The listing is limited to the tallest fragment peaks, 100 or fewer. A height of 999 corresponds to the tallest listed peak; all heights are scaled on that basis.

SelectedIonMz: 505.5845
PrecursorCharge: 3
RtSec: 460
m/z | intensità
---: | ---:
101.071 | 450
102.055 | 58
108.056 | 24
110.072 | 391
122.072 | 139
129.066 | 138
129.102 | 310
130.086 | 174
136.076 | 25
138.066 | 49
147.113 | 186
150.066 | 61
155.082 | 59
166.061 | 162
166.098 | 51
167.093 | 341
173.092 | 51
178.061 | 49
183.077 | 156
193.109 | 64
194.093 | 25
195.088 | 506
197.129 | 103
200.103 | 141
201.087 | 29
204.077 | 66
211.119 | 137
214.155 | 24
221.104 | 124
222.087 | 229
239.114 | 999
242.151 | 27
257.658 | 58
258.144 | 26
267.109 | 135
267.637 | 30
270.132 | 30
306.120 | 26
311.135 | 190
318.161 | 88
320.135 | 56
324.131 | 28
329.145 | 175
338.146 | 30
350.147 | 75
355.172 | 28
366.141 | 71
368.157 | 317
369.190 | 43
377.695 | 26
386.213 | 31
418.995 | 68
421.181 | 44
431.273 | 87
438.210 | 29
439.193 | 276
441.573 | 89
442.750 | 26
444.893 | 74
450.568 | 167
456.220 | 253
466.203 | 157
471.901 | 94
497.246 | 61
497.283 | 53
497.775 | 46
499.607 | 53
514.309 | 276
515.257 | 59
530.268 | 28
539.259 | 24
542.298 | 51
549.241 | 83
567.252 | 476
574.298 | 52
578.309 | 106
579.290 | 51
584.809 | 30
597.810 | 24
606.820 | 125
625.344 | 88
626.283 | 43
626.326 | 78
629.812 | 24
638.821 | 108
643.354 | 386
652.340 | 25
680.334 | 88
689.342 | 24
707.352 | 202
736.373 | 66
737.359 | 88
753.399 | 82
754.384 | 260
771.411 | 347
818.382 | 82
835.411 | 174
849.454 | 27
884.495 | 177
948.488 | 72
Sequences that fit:
#1 THEAQIQEM[Oxidation]RQK, probability 99%
PTMs: oxidation on M9; Chemical formula: C61H103N21O22S; Precursor error: +0.6 ppm; Observed mass: 1513.732 Da; Order not fixed by the main ion series: R10-Q11
Annotated peaks: b2 at 239.11; b5 at 567.25; immonium Q at 101.07; immonium H at 110.07; y5-CH4SO at 643.35; y6-CH4SO at 771.41; b3 at 368.16; y1-H2O at 129.10; y4-CH4SO at 514.31; b4 at 439.19; y5 at 707.35; int(EAQ-H2O) at 311.14; y1 at 147.11; y7-CH4SO at 884.50; int(EAQ) at 329.15; y6 at 835.41; y1-NH3 at 130.09; int(HEAQ) at 466.20; a2 at 211.12; y10-CH4SO++ at 606.82; b2-H2O at 221.10; y10++ at 638.82; y4 at 578.31; y11+++ at 471.90; b6 at 680.33; y3 at 431.27; b5-H2O at 549.24; y6-NH3 at 818.38; b3-H2O at 350.15; y7 at 948.49; immonium E at 102.06; int(HEA-H2O) at 320.14; y9++ at 574.30; y9-CH4SO++ at 542.30; b4-H2O at 421.18; int(HEA) at 338.15; y8-NH3++ at 530.27; y2-NH3 at 258.14; a6 at 652.34; y5-H2O at 689.34; a5 at 539.26; y10-H2O++ at 629.81

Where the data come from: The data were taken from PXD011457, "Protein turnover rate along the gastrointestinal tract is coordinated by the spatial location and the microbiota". Taxon: Mus musculus. Recorded for this sample: fraction: SAX fraction pH 11. The proteins were cleaved with trypsin. MS/MS fragmentation: HCD.